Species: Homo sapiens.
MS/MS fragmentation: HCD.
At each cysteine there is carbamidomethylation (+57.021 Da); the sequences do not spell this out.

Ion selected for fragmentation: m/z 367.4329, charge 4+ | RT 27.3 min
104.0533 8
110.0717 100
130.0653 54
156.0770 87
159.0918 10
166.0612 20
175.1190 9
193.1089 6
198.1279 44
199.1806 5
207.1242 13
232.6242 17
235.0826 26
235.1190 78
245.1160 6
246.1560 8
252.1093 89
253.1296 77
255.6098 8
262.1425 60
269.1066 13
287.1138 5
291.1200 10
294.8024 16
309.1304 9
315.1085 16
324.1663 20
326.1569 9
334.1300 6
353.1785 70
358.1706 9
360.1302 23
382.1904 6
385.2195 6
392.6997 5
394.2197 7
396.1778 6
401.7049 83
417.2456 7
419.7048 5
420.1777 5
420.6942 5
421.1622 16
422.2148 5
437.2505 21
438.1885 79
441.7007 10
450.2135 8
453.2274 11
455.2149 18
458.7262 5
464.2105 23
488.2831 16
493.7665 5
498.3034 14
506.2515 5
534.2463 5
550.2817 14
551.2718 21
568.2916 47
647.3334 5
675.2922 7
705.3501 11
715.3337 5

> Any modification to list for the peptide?
Negative.

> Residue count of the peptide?
A total of 12 residues.

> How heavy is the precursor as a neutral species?
The calculation (m/z − 1.00728) × 4 returns 1465.702 Da.

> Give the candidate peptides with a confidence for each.
NHWINPHMLAPH
Chance of being right: 0.99
Alternatives: n/a

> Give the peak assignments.
104.0533 -> immonium M, 110.0717 -> immonium H, 156.0770 -> y1, 159.0918 -> immonium W, 235.0826 -> b2-17, 235.1190 -> y2-18, 252.1093 -> b2, 253.1296 -> y2, 269.1066 -> HM internal, 324.1663 -> y3, 353.1785 -> y6^2, 382.1904 -> HML internal, 401.7049 -> y7^2, 420.1777 -> b3-18, 421.1622 -> b3-17, 437.2505 -> y4, 438.1885 -> b3, 441.7007 -> b7-17^2, 450.2135 -> b7^2, 453.2274 -> HMLA internal, 458.7262 -> y8^2, 534.2463 -> b4-17, 550.2817 -> PHMLA internal, 551.2718 -> b4, 568.2916 -> y5, 647.3334 -> PHMLAP internal, 705.3501 -> y6